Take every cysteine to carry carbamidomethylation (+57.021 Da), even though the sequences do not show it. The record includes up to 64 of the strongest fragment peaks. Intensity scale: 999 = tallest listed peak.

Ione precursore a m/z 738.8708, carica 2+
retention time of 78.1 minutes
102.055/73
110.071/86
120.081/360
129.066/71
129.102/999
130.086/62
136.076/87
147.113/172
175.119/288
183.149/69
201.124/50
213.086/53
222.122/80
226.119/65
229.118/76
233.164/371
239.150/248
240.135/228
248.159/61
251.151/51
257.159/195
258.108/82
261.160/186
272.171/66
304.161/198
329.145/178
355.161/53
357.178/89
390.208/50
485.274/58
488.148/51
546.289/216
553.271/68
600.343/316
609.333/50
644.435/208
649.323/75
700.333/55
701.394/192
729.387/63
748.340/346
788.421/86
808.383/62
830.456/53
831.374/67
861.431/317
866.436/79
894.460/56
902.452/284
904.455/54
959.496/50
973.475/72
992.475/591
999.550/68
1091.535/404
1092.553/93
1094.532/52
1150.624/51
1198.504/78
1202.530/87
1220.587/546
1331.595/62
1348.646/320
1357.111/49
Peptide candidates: {"KQEVMISDLEER": 0.99}
Chemical formula: C61H105N17O23S
Intensity explained: 45%
Cleavages seen: 9 of 11
Organism: Mus musculus
Measured neutral mass: 1475.727 Da
Order not fixed by the main ion series: S7-D8, L9-E10
Interpreted peaks: y1 175.119, y2 304.161, y4 546.289, y6 748.340, y7 861.431, y8 992.475, y9 1091.535, y10 1220.587, y11 1348.646, b2 257.159, b4 485.274, b6 729.387, y11-NH3 1331.595, b2-H2O 239.150, b2-NH3 240.135, int IS 201.124, int EV 229.118, int QE 258.108, int QEV 357.178, imm E 102.055

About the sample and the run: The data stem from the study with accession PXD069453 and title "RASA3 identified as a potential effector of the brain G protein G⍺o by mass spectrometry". The sample comes from Mus musculus. Sample details: material: whole brain lysate immunoprecipitate; treatment: anti-Gαo IP, GTPγS; dose: 100 µM nucleotide; extract: gel plug in-gel tryptic digest. For digestion, trypsin was used. MS/MS on Q Exactive Plus, fragmentation by HCD.